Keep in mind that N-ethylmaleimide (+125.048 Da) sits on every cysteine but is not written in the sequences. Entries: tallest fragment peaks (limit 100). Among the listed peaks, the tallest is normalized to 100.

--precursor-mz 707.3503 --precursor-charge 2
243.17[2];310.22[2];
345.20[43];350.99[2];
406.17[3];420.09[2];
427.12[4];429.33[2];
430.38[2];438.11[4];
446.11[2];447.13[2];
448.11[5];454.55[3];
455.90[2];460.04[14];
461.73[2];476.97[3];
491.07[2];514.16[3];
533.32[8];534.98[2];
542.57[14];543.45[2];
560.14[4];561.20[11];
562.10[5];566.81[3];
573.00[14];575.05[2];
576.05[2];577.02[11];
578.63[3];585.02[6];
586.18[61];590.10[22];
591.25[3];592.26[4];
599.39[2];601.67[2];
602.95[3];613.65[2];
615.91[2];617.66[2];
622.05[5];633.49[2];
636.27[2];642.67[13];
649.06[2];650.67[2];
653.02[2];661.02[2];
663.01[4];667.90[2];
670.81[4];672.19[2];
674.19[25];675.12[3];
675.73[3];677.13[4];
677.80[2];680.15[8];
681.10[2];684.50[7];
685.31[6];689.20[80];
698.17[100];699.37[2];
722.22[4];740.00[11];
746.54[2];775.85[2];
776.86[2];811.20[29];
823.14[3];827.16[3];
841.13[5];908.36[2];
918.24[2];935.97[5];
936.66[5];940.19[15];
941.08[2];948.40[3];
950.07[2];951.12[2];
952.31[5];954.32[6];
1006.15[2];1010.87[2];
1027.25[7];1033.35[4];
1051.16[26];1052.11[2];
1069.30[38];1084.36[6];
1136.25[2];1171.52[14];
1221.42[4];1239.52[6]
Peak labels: 345.20: y(3) +GIR; 460.04: y(4) +D; 573.00: y(5) +I; 674.19: y(6) +T; 811.20: y(7) +H; 940.19: y(8) +E; 1027.25: y(9) +S; 1084.36: y(10) +G; 542.57: y(10)(2+); 1171.52: y(11) +S; 586.18: y(11)(2+); 642.67: y(12)(2+) +L; 602.95: b(6); 740.00: b(7) +H; 841.13: b(8) +T; 954.32: b(9) +I; 1069.30: b(10) +D; 1239.52: b(12) +GI; 577.02: y(11)-18(2+); 585.02: b(6)-18; 722.22: b(7)-18; 823.14: b(8)-18; 1051.16: b(10)-18; 1221.42: b(12)-18; 446.11: a(5); 698.17: precursor-18(2+); 675.12: y(6) M+1; 941.08: y(8) M+1; 1052.11: b(10)-18 M+1
Putative IDs:
#1 ELSGSEHTIDGIR	99%
Formula: C58H96N18O23
Precursor mass error: -2.5 ppm
Matched intensity: 61%
Bonds covered: 11 of 12
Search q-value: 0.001

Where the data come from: Protein cleavage by trypsin. Fragmentation: CID; instrument: Orbitrap Fusion Lumos. Fragment m/z values are accurate only to about 0.5.